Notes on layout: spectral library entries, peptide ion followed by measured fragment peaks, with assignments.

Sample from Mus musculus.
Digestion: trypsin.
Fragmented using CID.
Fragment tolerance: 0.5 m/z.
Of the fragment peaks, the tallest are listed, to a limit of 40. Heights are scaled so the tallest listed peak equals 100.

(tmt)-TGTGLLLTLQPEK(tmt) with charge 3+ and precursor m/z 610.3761
(248.2,5)
(301.7,9) "y3^2+"
(343.2,5)
(355.1,6)
(365.8,6) "y4^2+"
(376.3,9) "y1"
(456.3,5)
(463.3,5)
(468.2,5)
(485.1,8) "b8-H2O^2+"
(492.3,5)
(493.8,14) "b8^2+"
(495.3,8)
(496.3,8)
(510.3,8)
(511.4,5)
(513.3,17)
(519.5,5)
(538.4,6)
(541.4,39) "b9-H2O^2+"
(546.4,23) "b4"
(548.3,5)
(550.4,21) "b9^2+"
(551.3,8)
(552.4,13)
(553.9,5)
(565.3,15)
(566.3,11)
(574.4,12)
(575.3,6)
(582.4,17)
(588.9,8)
(592.4,100)
(593.3,44)
(601.5,17)
(602.4,32) "y3"
(730.5,8) "y4"
(885.7,6) "b7"
(986.7,5) "b8"
(1227.9,6) "b10"
ID confidence: almost certain

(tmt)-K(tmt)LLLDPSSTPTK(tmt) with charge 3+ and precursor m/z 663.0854
(376.3,6) "y1"
(407.5,5) "b3^2+"
(430.3,9)
(431.3,12)
(464.2,6)
(521.7,100) "b5^2+"
(528.5,4)
(538.4,21)
(544.4,4)
(572.5,5)
(574.5,15) "y3"
(575.4,7) "y3 13C"
(606.7,5)
(613.7,5) "b7^2+"
(617.4,4)
(619.4,6)
(620.4,9)
(627.4,9)
(630.4,5)
(631.5,7)
(635.4,14) "y10-H2O^2+"
(637.3,5)
(641.9,9)
(643.1,6)
(645.4,57)
(646.4,17)
(647.4,10)
(648.3,4)
(649.2,14)
(651.5,13)
(654.6,11)
(657.6,10)
(676.7,5)
(698.8,6)
(707.8,10) "b9^2+"
(767.1,4)
(801.8,4)
(917.2,8)
(946.6,26) "y7"
(947.6,22)
ID confidence: almost certain

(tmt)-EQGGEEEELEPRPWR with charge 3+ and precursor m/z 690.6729
(356.3,96) "y5^2+"
(447.3,30)
(458.4,22) "y3"
(477.3,41) "y7^2+"
(531.6,22)
(541.8,51) "y8^2+"
(601.4,22) "b4"
(606.4,39) "y9^2+"
(654.7,35)
(657.4,22)
(658.6,37)
(659.5,26)
(660.6,31)
(662.6,26)
(663.3,21)
(668.6,34)
(669.4,74)
(670.7,32) "y10^2+"
(672.5,100)
(673.6,25)
(675.5,21)
(678.9,60)
(682.0,30)
(685.0,22) "precursor-H2O^3+"
(711.3,24) "y5"
(730.4,26) "b5"
(803.5,27)
(806.7,31) "b12^2+"
(823.5,22) "y6-NH3"
(847.8,38)
(859.5,47) "b6"
(911.9,22)
(934.5,20)
(948.6,45) "b14^2+"
(956.7,26)
(957.8,66)
(958.6,37)
(988.5,42) "b7"
(1117.6,46) "b8"
(1359.8,46) "b10"
ID confidence: almost certain

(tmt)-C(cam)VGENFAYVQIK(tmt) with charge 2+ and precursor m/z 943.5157
(376.2,38) "y1"
(390.1,20) "b1"
(489.4,38) "y2"
(617.5,36) "y3"
(618.5,20)
(675.3,34) "b4"
(716.6,24) "y4"
(717.6,16)
(789.5,26) "b5"
(790.4,15) "b5 13C"
(866.8,22)
(879.6,23) "y5"
(880.7,33)
(898.5,22)
(908.5,13) "a6"
(912.0,28)
(913.5,14)
(921.9,25)
(922.8,41)
(926.2,28)
(935.4,100) "precursor-NH3^2+"
(936.6,21)
(1007.8,35)
(1008.6,43)
(1097.7,18) "y7"
(1098.8,19)
(1170.7,39) "b8"
(1171.7,47)
(1212.8,27)
(1269.7,25) "b9"
(1270.7,47)
(1341.8,17)
(1397.9,42) "y10"
(1398.8,83)
(1497.9,30)
(1511.9,46)
(1658.0,15)
(1731.1,18)
(1732.1,46)
(1733.0,39)
ID confidence: almost certain

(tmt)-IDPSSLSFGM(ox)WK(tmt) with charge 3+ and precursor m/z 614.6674
(355.2,27) "y3^2+"
(376.3,100) "y1"
(383.8,27) "y4^2+"
(421.8,21) "b6^2+"
(456.4,30) "b7-H2O^2+"
(457.4,46) "y5^2+"
(458.3,24)
(465.3,17) "b7^2+"
(500.8,33) "y6^2+"
(529.8,61) "b8-H2O^2+"
(531.5,13)
(544.4,14) "y2-H2O"
(558.3,14) "b9-H2O^2+"
(562.4,87) "y2"
(563.3,16) "y2 13C"
(567.3,59) "b9^2+"
(569.8,20)
(593.5,49)
(596.4,45)
(600.6,14)
(602.8,48)
(605.9,16)
(608.7,26) "precursor-H2O^3+"
(631.9,13) "b10-H2O^2+"
(640.9,92) "b10^2+"
(649.4,18)
(701.7,13)
(709.5,30) "y3"
(719.9,28)
(724.9,14) "b11-H2O^2+"
(729.5,14) "b5"
(733.9,82) "b11^2+"
(766.5,59) "y4"
(842.5,49) "b6"
(911.5,25)
(913.6,21) "y5"
(929.5,50) "b7"
(1076.6,40) "b8"
(1133.9,21)
(1280.7,17) "b10"
ID confidence: almost certain

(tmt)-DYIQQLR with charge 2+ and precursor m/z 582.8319
(175.2,16) "y1"
(230.1,15)
(248.2,10)
(273.3,17)
(345.2,54) "b1"
(375.2,21)
(439.4,10)
(495.7,11)
(508.3,41) "b2"
(509.3,10) "b2 13C"
(544.3,15) "y4"
(551.0,20)
(561.7,24)
(565.1,11)
(566.5,31)
(567.6,14)
(568.7,12)
(570.6,12)
(574.0,87) "precursor-H2O^2+"
(575.0,16)
(576.8,14)
(598.7,13)
(621.4,58) "b3"
(622.1,10)
(657.5,28) "y5"
(686.1,12)
(724.9,13)
(749.5,61) "b4"
(820.5,100) "y6"
(821.4,11) "y6 13C"
(849.8,21)
(877.6,94) "b5"
(907.6,12)
(935.6,25)
(990.6,55) "b6"
(1006.6,36)
(1007.7,40)
(1008.7,33)
(1009.6,62)
(1010.6,50)
ID confidence: almost certain